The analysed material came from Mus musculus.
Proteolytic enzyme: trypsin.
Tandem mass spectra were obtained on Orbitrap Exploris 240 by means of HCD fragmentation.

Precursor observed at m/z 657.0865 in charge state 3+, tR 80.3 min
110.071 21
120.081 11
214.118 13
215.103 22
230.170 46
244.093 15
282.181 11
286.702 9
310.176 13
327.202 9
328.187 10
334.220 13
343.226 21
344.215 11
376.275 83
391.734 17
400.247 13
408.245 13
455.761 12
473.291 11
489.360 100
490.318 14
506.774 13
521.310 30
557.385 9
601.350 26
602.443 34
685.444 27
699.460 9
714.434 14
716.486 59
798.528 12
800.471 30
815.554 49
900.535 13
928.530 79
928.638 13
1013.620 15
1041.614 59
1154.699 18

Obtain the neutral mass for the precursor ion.
1968.238 Da, calculated as (m/z − 1.00728) × 3.

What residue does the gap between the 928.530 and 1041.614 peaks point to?
The two peaks differ by 113.084; this matches leucine or isoleucine (L/I), residue mass 113.084.

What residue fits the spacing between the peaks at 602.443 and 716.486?
Between the peaks lies a gap of 114.043, matching asparagine (N), for which the residue mass is 114.043.

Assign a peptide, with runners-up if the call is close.
(ac)-ATLK(tmt)DQLIVNLLK(tmt) (confident, 99%)

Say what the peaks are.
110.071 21 n/a
120.081 11 n/a
214.118 13 int VN
215.103 22 b2
230.170 46 tag ion
244.093 15 int DQ
282.181 11 n/a
286.702 9 n/a
310.176 13 b3-H2O
327.202 9 int IVN
328.187 10 b3
334.220 13 b4-H2O 2+
343.226 21 b4 2+
344.215 11 n/a
376.275 83 y1
391.734 17 b5-H2O 2+
400.247 13 n/a
408.245 13 n/a
455.761 12 b6-H2O 2+
473.291 11 int K(tmt)D
489.360 100 y2
490.318 14 n/a
506.774 13 n/a
521.310 30 b7 2+
557.385 9 n/a
601.350 26 int K(tmt)DQ
602.443 34 y3
685.444 27 b4
699.460 9 y4-NH3
714.434 14 int LK(tmt)DQ
716.486 59 y4
798.528 12 y5-NH3
800.471 30 b5
815.554 49 y5
900.535 13 a6
928.530 79 b6
928.638 13 y6
1013.620 15 a7
1041.614 59 b7
1154.699 18 b8

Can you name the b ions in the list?
b2, b3, b4, b5, b6, b7 and b8.

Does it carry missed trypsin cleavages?
1, on the C-terminal side of K4.